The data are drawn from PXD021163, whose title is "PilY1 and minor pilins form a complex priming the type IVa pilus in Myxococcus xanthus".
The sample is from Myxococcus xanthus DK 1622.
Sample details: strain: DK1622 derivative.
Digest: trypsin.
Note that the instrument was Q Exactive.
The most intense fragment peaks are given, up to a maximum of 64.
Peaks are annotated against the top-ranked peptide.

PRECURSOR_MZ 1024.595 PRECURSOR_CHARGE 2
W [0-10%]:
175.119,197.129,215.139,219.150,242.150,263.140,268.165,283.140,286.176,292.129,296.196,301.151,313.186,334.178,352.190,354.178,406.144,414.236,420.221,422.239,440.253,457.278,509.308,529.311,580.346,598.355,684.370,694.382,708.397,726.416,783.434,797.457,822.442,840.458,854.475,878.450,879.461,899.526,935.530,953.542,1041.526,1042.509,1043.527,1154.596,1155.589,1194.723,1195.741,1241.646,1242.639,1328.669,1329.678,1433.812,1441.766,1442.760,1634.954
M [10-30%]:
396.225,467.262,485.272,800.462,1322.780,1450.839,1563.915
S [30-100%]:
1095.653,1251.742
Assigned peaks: {"y1": 175.119, "internal-VP": 197.129, "internal-TL": 215.139, "internal-IQ": 242.150, "internal-ATL-18": 268.165, "b4-18": 283.140, "internal-ATL": 286.176, "internal-VPV": 296.196, "b4": 301.151, "internal-AIQ": 313.186, "b5-18": 396.225, "b5": 414.236, "y4": 420.221, "a6": 457.278, "b6-18": 467.262, "b6": 485.272, "b7-18": 580.346, "b7": 598.355, "b8": 726.416, "y8-17": 783.434, "b9": 797.457, "y8": 800.462, "b10": 854.475, "y9": 899.526, "b11-18": 935.530, "b11": 953.542, "y11": 1095.653, "y12": 1194.723, "y13": 1251.742, "y14": 1322.780, "y15-17": 1433.812, "y15": 1450.839, "y16": 1563.915, "y17": 1634.954}
Likeliest peptide: GAATLAIQAGVPVVPLAVSGTR
Confidence: almost certain
Molecular formula: C91H158N26O27 | Share of listed intensity explained: 75% | Bonds covered: 12 of 21 | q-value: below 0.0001 | Neutral mass: 2047.175 Da